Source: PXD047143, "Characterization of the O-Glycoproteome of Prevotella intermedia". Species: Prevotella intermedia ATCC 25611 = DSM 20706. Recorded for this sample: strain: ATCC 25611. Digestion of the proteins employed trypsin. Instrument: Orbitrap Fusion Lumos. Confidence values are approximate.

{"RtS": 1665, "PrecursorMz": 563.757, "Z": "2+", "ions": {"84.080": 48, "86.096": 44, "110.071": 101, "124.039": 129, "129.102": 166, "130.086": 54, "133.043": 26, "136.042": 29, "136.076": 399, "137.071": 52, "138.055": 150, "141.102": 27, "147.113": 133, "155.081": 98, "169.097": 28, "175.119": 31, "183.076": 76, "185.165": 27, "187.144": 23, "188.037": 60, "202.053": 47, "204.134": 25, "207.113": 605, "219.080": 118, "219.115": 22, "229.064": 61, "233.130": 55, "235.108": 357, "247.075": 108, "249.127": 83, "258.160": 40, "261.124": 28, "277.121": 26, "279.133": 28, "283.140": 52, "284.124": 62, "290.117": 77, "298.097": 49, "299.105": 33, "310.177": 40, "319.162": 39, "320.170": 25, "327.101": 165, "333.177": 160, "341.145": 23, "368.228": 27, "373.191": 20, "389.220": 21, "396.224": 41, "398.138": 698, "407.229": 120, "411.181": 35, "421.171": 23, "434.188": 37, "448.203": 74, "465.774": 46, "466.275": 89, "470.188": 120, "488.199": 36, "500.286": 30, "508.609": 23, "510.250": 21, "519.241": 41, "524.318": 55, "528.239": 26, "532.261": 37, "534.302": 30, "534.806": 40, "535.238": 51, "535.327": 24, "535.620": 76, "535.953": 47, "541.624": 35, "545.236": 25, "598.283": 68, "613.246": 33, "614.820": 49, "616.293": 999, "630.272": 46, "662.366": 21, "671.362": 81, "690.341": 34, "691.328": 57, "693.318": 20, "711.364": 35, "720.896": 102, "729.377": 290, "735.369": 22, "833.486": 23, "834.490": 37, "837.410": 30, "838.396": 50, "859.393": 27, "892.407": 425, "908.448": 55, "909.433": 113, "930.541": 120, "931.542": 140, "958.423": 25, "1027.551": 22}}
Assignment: AYM(+31.99)IPADGEK (very likely)
Chemical formula: C48H75N11O18S
Observed mass: 1125.499 Da
Peak labels:
84.080 imm(K-NH3)
86.096 imm(L/I)
129.102 y(1)-H2O
130.086 y(1)-NH3
136.076 imm(Y)
141.102 internal PA-CO
147.113 y(1)
169.097 internal PA
207.113 a(2)
235.108 b(2)
249.127 internal M(+31.99)I-CO
277.121 internal M(+31.99)I
284.124 internal PAD
299.105 internal YM(+31.99)-CO
327.101 internal YM(+31.99)
333.177 y(3)
341.145 internal PADG
398.138 b(3)
448.203 y(4)
470.188 internal PADGE
519.241 y(5)
528.239 y(9)^2+
598.283 y(6)-H2O
616.293 y(6)
711.364 y(7)-H2O
729.377 y(7)
892.407 y(8)